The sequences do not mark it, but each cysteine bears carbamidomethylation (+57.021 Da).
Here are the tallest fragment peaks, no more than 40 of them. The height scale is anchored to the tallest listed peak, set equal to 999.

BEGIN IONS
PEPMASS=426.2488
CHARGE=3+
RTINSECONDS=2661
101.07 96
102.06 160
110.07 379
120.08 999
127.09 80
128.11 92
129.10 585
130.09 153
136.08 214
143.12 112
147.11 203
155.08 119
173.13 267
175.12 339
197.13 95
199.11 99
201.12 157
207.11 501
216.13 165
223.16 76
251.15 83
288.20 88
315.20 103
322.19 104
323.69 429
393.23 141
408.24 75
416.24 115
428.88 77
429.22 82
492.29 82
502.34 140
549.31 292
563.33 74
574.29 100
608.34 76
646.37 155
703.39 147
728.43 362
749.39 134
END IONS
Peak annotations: 175.12 -> y(1) +R; 288.20 -> y(2) +L; 502.34 -> y(4) +TL; 728.43 -> y(6) +PE; 646.37 -> b(6); 323.69 -> b(6)²⁺; 207.11 -> a(2); 315.20 -> int SKV; 102.06 -> Imm-E; 120.08 -> Imm-F
Ranking:
* SFSKVPETLLR, probability 99%
Modifications: none
Elemental formula: C58H97N15O17
Error: +4.6 ppm
Cleavages seen: 5 of 10
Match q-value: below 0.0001
Protein: GTP-binding protein REM 2 (REM2, Q8IYK8)
Position in protein: 202-212
Organism: Homo sapiens
Precursor neutral mass: 1275.725 Da
Further peaks fit a co-eluting peptide: FGPGVAFR (2+, m/z 425.73): 322.19 -> y(2); 393.23 -> y(3); 492.29 -> y(4); 549.31 -> y(5); 703.39 -> y(7)

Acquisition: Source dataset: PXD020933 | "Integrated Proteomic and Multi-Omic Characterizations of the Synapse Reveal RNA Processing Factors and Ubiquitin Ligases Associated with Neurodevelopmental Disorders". Species listed for the study: Homo sapiens and Mus musculus. Conditions of this sample: strain: hiPSC-derived induced neurons; material: induced neurons; time: 3 weeks; extract: postsynaptic density fraction. Enzyme used for proteolysis: trypsin. The measurements used Q Exactive as the mass spectrometer and HCD for fragmentation.